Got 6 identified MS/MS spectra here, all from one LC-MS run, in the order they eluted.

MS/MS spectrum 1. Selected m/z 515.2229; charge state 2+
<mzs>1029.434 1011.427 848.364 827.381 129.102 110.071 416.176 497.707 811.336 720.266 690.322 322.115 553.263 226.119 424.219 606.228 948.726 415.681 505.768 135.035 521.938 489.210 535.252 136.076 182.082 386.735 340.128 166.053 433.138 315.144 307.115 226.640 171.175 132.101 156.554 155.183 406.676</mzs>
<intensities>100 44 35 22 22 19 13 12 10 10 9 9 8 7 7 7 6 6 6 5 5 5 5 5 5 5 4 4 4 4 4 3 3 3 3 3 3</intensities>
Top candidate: SDHHENKY
Estimated probability: 99%
Chemical formula: C43H60N14O16; Explained intensity: 62%; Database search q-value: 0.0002; Neutral mass: 1028.431 Da
Fragment annotation: 110.071 is H immonium, 136.076 is Y immonium, 182.082 is y1, 322.115 is b3-H2O, 340.128 is b3, 415.681 is b7-H2O++, 416.176 is b7-NH3++, 424.219 is y3, 535.252 is y4-H2O, 553.263 is y4, 606.228 is b5, 690.322 is y5, 720.266 is b6, 827.381 is y6, 848.364 is b7, 1029.434 is parent

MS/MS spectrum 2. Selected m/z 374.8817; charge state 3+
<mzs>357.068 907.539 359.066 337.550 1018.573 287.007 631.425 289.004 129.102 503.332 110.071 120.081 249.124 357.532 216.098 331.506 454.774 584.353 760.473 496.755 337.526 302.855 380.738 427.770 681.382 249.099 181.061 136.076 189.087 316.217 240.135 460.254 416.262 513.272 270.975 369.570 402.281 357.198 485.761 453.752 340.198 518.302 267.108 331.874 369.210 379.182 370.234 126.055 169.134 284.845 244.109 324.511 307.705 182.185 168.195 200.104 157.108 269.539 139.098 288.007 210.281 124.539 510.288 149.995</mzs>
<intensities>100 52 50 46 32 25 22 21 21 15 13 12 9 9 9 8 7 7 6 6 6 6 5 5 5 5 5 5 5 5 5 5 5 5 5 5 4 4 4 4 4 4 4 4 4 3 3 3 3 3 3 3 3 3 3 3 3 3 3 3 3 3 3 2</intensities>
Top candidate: SQFEKTRKV
Estimated probability: 99%
Chemical formula: C49H83N15O15; Explained intensity: 27%; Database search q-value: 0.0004; Species: Homo sapiens; Neutral mass: 1121.623 Da
Fragment annotation: 120.081 is F immonium, 216.098 is b2, 307.705 is y5-NH3++, 316.217 is y5++, 369.210 is parent-NH3+++, 380.738 is y6++, 402.281 is y3, 503.332 is y4, 518.302 is y8++, 631.425 is y5, 760.473 is y6, 907.539 is y7, 1018.573 is y8-NH3

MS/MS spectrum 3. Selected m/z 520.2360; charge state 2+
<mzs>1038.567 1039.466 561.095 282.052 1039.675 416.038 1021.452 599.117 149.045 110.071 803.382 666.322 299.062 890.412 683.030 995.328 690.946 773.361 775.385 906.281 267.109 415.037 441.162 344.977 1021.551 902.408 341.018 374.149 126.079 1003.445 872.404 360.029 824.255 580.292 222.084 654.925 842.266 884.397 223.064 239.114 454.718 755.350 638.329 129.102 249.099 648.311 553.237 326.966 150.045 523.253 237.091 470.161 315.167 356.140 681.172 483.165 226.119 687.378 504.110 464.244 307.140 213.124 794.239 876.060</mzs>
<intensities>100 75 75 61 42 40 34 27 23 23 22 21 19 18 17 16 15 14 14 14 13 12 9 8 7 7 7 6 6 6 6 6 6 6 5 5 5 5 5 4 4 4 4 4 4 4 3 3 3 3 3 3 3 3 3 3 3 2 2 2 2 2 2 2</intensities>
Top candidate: HETGQLHSM
Estimated probability: 99%
Chemical formula: C42H66N14O15S; Explained intensity: 29%; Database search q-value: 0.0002; Species: Homo sapiens; Neutral mass: 1038.457 Da
Fragment annotation: 110.071 is H immonium, 237.091 is y2, 239.114 is a2, 249.099 is b2-H2O, 267.109 is b2, 356.140 is y3-H2O, 374.149 is y3, 553.237 is b5, 638.329 is a6, 648.311 is b6-H2O, 666.322 is b6, 755.350 is y7-H2O, 773.361 is y7, 775.385 is a7, 803.382 is b7, 872.404 is b8-H2O, 884.397 is y8-H2O, 890.412 is b8, 902.408 is y8, 1039.466 is parent

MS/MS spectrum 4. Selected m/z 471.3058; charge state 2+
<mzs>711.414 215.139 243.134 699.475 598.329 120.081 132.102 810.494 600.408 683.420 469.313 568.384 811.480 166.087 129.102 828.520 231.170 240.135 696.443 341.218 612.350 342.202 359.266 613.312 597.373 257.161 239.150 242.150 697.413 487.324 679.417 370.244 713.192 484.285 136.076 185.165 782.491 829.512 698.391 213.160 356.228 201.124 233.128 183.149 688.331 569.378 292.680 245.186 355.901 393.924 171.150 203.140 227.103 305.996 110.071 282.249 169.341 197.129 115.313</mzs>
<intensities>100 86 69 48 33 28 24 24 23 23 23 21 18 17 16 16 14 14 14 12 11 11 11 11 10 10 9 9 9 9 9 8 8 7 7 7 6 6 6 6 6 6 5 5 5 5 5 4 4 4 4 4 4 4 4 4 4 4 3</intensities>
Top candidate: IEVLQKVL
Estimated probability: 99%
Chemical formula: C44H80N10O12; Explained intensity: 44%; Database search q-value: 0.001; Neutral mass: 940.597 Da
Fragment annotation: 132.102 is y1, 213.160 is y2-H2O, 215.139 is a2, 231.170 is y2, 242.150 is LQ internal, 243.134 is b2, 257.161 is QK internal, 341.218 is VLQ internal, 342.202 is b3, 356.228 is b6++, 359.266 is y3, 370.244 is LQK internal, 469.313 is y4-H2O, 487.324 is y4, 600.408 is y5, 699.475 is y6, 828.520 is y7

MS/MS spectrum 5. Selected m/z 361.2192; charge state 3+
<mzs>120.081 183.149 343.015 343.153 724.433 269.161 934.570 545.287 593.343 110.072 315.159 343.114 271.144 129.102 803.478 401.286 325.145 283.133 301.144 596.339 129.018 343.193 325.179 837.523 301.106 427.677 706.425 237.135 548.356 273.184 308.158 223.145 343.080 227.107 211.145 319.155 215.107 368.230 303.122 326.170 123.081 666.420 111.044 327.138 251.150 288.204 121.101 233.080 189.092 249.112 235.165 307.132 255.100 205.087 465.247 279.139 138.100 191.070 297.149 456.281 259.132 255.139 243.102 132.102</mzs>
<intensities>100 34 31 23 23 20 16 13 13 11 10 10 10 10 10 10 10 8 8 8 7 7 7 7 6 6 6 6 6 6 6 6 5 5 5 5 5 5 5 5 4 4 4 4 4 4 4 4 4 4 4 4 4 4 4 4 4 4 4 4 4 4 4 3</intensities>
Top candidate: FPIKDLVHL
Estimated probability: 99%
Chemical formula: C53H84N12O12; Explained intensity: 37%; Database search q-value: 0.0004; Species: Homo sapiens; Neutral mass: 1080.636 Da
Fragment annotation: 110.072 is H immonium, 120.081 is F immonium, 132.102 is y1, 251.150 is y2-H2O, 269.161 is y2, 368.230 is y3, 456.281 is KDLV internal, 465.247 is DLVH internal, 596.339 is y5, 666.420 is PIKDLV internal, 706.425 is y6-H2O, 724.433 is y6, 837.523 is y7, 934.570 is y8

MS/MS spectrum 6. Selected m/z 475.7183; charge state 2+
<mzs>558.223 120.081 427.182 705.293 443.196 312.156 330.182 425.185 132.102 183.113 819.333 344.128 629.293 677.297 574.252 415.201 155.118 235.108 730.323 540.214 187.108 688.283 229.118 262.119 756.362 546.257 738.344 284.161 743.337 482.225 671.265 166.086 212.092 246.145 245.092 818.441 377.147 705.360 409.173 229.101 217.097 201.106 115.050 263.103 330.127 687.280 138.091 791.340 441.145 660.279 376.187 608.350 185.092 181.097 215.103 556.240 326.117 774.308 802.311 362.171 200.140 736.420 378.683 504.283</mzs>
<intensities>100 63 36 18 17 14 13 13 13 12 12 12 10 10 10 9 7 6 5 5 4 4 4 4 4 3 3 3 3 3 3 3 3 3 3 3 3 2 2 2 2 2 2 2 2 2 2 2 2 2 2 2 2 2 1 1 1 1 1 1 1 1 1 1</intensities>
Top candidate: MPDVDFNL
Estimated probability: 99%
Chemical formula: C42H63N9O14S; Explained intensity: 76%; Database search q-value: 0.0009; Species: Homo sapiens; Neutral mass: 949.422 Da
Fragment annotation: 120.081 is F immonium, 132.102 is y1, 187.108 is DV-CO internal, 201.106 is a2, 215.103 is DV internal, 229.101 is b2, 229.118 is y2-NH3, 235.108 is DF-CO internal, 246.145 is y2, 262.119 is FN internal, 263.103 is DF internal, 312.156 is PDV internal, 326.117 is b3-H2O, 344.128 is b3, 362.171 is VDF internal, 376.187 is y3-NH3, 377.147 is DFN internal, 415.201 is a4, 425.185 is b4-H2O, 427.182 is PDVD internal, 443.196 is b4, 540.214 is b5-H2O, 558.223 is b5, 574.252 is PDVDF internal, 677.297 is a6, 687.280 is b6-H2O, 705.293 is b6, 791.340 is a7, 802.311 is b7-NH3, 819.333 is b7

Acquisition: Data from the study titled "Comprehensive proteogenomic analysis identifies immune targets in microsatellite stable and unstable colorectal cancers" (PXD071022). The sample comes from Homo sapiens. Sample details: material: primary tumor tissue (large intestine); clinical group: colorectal adenocarcinoma; extract: HLA class I peptides (W6/32 immunoprecipitation). A protease was not used on the sample before the peptides were measured. Data acquired on Orbitrap Ascend.